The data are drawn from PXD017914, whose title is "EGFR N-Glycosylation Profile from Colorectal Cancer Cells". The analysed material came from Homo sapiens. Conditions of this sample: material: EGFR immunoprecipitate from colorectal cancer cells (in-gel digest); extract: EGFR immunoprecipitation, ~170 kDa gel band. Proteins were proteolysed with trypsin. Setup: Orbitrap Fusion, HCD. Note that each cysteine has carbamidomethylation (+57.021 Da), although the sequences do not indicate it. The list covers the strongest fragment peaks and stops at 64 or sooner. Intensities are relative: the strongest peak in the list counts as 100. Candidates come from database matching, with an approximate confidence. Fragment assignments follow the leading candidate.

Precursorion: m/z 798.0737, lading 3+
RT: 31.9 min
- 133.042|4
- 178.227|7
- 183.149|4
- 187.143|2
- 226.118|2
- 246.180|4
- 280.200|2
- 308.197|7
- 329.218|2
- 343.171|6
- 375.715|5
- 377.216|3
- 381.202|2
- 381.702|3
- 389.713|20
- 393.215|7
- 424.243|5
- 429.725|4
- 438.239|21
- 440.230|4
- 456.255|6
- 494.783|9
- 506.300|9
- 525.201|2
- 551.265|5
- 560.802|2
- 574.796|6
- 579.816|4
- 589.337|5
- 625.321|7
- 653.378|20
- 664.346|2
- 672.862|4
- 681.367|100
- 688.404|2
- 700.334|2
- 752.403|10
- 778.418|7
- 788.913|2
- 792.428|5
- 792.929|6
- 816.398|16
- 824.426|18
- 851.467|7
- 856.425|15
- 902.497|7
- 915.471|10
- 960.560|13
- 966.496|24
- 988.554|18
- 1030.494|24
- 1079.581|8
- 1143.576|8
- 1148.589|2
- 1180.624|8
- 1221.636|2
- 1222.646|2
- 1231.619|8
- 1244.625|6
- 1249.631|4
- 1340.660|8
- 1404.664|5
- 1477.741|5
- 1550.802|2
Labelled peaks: C(cam) immonium 133.042, PQ internal 226.118, y2 246.180, PPI internal 308.197, y3-CH4SO 329.218, b3 343.171, b7-NH3++ 381.202, b7++ 389.713, y3 393.215, b8-NH3++ 429.725, b8++ 438.239, b4 456.255, b9++ 494.783, y4 506.300, DVYM[+15.9949] internal 525.201, b10++ 574.796, y5-CH4SO 589.337, b11++ 625.321, b6-NH3 664.346, b12-H2O++ 672.862, b6 681.367, PICTID internal 700.334, y6-CH4SO 752.403, b7 778.418, b14++ 788.913, y6 816.398, y14-CH4SO++ 824.426, y7-CH4SO 851.467, y14++ 856.425, y7 915.471, a9 960.560, y8-CH4SO 966.496, b9 988.554, y8 1030.494, y9-CH4SO 1079.581, y9 1143.576, b10 1148.589, y10-CH4SO 1180.624, a11 1221.636, a11 iso1 1222.646, b11-H2O 1231.619, y10 1244.625, b11 1249.631, y11-CH4SO 1340.660, y11 1404.664, b13 1477.741, y13-CH4SO 1550.802
Ranked matches:
1. GERLPQPPICTIDVYM[+15.9949]IM[+15.9949]VK (99%)
Modifications: oxidation on M16 and oxidation on M18
Elemental formula: C105H174N26O31S3
Monoisotopic mass: 2391.2000 Da
Mass error: -0.3 ppm
Explained intensity: 84%
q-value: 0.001
Measured neutral mass: 2391.199 Da
Order not fixed by the main ion series: G1-R3, P5-Q6, Y15-M16, V19-K20